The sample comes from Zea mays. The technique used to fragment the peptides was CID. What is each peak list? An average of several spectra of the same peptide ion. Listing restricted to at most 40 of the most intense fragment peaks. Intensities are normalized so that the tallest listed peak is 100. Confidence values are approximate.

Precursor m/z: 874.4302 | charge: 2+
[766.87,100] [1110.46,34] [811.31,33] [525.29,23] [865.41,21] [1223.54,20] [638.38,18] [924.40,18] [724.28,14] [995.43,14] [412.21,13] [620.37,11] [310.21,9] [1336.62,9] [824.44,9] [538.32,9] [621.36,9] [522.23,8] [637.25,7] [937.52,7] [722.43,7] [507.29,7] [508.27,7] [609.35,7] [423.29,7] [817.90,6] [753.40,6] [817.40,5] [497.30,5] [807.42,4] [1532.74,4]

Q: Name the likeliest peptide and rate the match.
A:
* NTPVLIDALSSDGSAC(+57.02)K: very high

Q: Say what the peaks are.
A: PVL internal at 310.21 | b4 at 412.21 | PVLI internal at 423.29 | a5 at 497.30 | b5-H2O at 507.29 | b5-NH3 at 508.27 | y5 at 522.23 | b5 at 525.29 | PVLID internal at 538.32 | PVLIDA internal at 609.35 | b6-H2O at 620.37 | b6-H2O 13C at 621.36 | y6 at 637.25 | b6 at 638.38 | y7 at 724.28 | b7 at 753.40 | y15(2+) at 766.87 | b8-NH3 at 807.42 | y8 at 811.31 | y16(2+) at 817.40 | y16(2+) 13C at 817.90 | b8 at 824.44 | prec-H2O(2+) at 865.41 | y9 at 924.40 | b9 at 937.52 | y10 at 995.43 | y11 at 1110.46 | y12 at 1223.54 | y13 at 1336.62 | y15 at 1532.74

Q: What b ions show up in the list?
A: b4, b5, b6, b7, b8 and b9.

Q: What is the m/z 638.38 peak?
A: The peak at m/z 638.38 is b6: the first 6 residues (NTPVLI), charge 1+.

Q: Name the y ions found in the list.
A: y5, y6, y7, y8, y9, y10, y11, y12, y13, y15 and y16.